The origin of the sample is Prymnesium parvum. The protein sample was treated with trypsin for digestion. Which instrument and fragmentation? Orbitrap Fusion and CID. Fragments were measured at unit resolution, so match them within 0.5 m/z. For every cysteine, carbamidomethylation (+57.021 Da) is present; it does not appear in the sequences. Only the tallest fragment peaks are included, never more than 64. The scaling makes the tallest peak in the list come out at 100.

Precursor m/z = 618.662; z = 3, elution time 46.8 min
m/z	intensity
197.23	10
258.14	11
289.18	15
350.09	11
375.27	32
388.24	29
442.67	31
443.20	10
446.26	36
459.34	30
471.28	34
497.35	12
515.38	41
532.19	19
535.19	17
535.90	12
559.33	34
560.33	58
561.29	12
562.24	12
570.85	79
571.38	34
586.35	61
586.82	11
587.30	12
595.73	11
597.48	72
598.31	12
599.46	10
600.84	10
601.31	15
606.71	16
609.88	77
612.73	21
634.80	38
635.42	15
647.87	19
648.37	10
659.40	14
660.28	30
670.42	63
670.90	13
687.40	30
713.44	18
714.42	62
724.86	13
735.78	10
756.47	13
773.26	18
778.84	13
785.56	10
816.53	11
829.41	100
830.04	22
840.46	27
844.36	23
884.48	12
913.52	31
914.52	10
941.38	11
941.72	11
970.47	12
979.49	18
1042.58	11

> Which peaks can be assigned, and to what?
289.18 y2; 388.24 y3; 459.34 y4; 560.33 y5; 659.40 y6; 884.48 y8; 471.28 y9++; 535.19 y10++; 570.85 y11++; 634.80 y12++; 670.42 y13++; 756.47 y15++; 515.38 b5; 586.35 b6; 714.42 b7; 785.56 b8; 913.52 b9; 970.47 b10; 647.87 b13++; 840.46 b17++; 197.23 b2-H2O; 497.35 b5-H2O; 724.86 b15-H2O++; 612.73 precursor-H2O+++; 561.29 y5 isotope; 914.52 b9 isotope

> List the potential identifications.
1. LTQTAAQAQGPQVTAVNR (confidence 0.99)

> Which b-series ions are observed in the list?
b5, b6, b7, b8, b9, b10, b13 and b17.